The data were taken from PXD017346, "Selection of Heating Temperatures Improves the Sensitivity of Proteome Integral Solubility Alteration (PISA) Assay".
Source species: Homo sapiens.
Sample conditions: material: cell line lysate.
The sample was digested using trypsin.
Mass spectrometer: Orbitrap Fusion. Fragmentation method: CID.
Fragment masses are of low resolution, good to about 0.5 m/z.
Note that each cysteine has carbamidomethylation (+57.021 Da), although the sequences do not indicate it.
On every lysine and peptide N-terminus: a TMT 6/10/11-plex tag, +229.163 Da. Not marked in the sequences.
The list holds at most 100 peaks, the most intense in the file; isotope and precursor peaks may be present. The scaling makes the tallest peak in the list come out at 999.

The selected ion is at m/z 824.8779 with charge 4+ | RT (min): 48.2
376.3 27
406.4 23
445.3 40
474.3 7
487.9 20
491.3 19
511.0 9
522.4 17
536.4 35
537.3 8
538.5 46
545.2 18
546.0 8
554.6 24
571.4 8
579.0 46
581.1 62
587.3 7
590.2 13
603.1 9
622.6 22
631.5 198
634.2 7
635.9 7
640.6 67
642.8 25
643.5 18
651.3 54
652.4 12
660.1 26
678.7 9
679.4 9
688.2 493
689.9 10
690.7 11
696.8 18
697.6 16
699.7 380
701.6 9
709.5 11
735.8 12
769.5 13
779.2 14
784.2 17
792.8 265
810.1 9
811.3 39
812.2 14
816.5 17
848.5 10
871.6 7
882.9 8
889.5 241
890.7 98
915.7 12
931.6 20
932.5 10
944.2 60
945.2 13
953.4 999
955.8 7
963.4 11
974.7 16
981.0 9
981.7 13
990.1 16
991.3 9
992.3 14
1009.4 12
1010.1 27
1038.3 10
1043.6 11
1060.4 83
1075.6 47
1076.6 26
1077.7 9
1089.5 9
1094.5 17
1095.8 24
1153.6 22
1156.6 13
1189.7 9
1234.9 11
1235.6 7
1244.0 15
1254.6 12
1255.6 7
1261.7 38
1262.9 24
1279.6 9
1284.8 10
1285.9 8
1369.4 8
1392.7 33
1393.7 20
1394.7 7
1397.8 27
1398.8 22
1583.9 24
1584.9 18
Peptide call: PFTCLDGSATIPFDQVNDDYCDCK
Assignment confidence: high, 99%
Molecular formula: C136[13C]8H216N32[15N]2O48S3
Theoretical neutral mass: 3295.4877 Da
Mass error: -1.6 ppm
Share of listed intensity explained: 36%
Backbone bonds with an ion: 6 of 23
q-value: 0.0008
Protein match: Glucosidase 2 subunit beta (PRKCSH, P14314)
Precursor neutral mass: 3295.482 Da
Residues the ladder does not order: P1-A9, T10-I11, P12-Y20
Peak assignments: y1 376.3 | y4(2+) 406.4 | y2 536.4 | y2 13C 537.3 | b10-H2O(2+) 631.5 | y3 651.3 | y3 13C 652.4 | y4 811.3 | y4 13C 812.2 | b15-H2O(2+) 931.6 | y13(2+) 953.4 | y15(2+) 1060.4 | b10-H2O 1261.7 | b11 1392.7 | b11 13C 1393.7